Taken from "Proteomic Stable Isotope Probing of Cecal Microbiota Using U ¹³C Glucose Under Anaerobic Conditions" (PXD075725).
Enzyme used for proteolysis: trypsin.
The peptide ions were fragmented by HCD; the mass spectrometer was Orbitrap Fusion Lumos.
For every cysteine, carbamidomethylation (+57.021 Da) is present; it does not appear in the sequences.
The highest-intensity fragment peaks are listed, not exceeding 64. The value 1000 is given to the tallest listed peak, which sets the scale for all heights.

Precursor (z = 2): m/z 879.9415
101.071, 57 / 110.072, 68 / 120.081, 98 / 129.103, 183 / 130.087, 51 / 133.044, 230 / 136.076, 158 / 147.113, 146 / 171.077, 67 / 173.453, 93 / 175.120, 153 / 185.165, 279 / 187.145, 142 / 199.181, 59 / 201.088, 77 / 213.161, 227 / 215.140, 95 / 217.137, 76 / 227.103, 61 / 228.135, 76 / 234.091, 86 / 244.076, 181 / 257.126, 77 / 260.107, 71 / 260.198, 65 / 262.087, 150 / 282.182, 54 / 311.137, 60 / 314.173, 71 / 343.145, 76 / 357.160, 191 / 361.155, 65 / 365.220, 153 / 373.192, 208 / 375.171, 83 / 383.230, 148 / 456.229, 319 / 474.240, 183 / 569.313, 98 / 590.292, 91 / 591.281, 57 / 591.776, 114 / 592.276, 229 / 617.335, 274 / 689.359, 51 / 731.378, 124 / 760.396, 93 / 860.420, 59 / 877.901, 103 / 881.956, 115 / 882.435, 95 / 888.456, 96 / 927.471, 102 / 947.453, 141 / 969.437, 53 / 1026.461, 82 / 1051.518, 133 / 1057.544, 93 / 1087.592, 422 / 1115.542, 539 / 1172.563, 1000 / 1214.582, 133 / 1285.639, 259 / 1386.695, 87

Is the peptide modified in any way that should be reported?
No, none.

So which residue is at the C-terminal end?
K (lysine).

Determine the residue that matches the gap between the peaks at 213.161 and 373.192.
Here the gap is 160.031, a match for cysteine (C) with carbamidomethylation with its residue mass of 160.031.

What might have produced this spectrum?
1. IVCTIGPASENPEMIK, very high, 99%

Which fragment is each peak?
y1-H2O 129.103; y1-NH3 130.087; C(cam) immonium 133.044; y1 147.113; a2 185.165; internal TI-CO 187.145; b2 213.161; internal TI 215.140; internal PE 227.103; internal CT-CO 234.091; internal CT-H2O 244.076; internal VC 260.107; y2 260.198; internal CT 262.087; internal VCT-H2O 343.145; internal CTI-H2O 357.160; internal VCT 361.155; b3 373.192; internal CTI 375.171; b4-H2O 456.229; b4 474.240; b5-H2O 569.313; y5 617.335; y6 731.378; y7 860.420; y8 947.453; y10 1115.542; y11 1172.563; y12 1285.639; y13 1386.695

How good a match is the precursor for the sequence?
Theory gives m/z 879.9419; the error is then -0.4 ppm.

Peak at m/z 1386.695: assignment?
It is y13 at m/z 1386.695: the last 13 residues (TIGPASENPEMIK), charge 1+.

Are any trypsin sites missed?
It has none.